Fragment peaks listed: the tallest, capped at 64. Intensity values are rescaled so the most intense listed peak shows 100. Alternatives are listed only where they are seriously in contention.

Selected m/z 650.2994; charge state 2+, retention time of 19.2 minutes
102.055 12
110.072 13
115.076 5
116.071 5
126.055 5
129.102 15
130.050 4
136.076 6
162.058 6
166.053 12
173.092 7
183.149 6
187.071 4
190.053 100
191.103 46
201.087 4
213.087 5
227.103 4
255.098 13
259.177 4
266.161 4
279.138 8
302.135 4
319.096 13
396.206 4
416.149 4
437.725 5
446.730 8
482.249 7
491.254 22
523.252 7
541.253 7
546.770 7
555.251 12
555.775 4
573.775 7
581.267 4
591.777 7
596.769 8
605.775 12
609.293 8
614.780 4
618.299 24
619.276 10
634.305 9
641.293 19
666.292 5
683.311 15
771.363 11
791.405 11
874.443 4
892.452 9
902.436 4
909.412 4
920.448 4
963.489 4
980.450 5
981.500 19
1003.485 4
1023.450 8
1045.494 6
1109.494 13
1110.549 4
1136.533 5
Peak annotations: 191.10 y2 +TA; 634.31 y6; 771.36 y7 +H; 981.50 y9 +PL; 491.25 y9²⁺; 1110.55 y10 +E; 555.78 y10²⁺; 190.05 b1 +[Acetyl]-M[Oxidation]; 319.10 b2 +E; 416.15 b3 +P; 666.29 b5 +LH; 909.41 b7 +KD; 980.45 b8 +A; 1109.49 b9 +E; 555.25 b9²⁺; 605.78 b10²⁺ +T; 173.09 y2-H2O; 302.14 y3-H2O; 963.49 y9-H2O; 482.25 y9-H2O²⁺; 546.77 y10-H2O²⁺; 255.10 b2-CH4SO; 1045.49 b9-CH4SO; 596.77 b10-H2O²⁺; 162.06 a1; 618.30 precursor-CH4SO²⁺; 641.29 precursor-H2O²⁺; 187.07 internal-DA; 201.09 internal-AE; 227.10 internal-EP; 266.16 internal-HK; 102.06 imm E; 110.07 imm H
Match: [Acetyl]-M[Oxidation]EPLHKDAETA
Estimated confidence: 99%
Mods: acetylation on the N-terminus and oxidation on M1
Formula: C54H86N14O21S
Error: +2.3 ppm
Matched intensity: 67%
Source protein: Protein stum homolog (Stum, Q0VBF8)
Organism: Mus musculus
Likely co-fragmented peptide: RDPEGQPGGELM[Oxidation], 2+, precursor 651.30. Ions: 166.05 y1; 279.14 y2; 619.28 y6; 683.31 b6; 1023.45 b10; 1136.53 b11

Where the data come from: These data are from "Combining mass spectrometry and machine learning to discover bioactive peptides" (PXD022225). organism=Mus musculus. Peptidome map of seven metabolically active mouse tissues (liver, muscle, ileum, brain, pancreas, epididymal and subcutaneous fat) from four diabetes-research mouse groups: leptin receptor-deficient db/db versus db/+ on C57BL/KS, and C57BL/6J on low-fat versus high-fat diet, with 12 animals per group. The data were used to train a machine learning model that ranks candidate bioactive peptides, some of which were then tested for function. Undigested sample; no protease applied. Fragmented using HCD.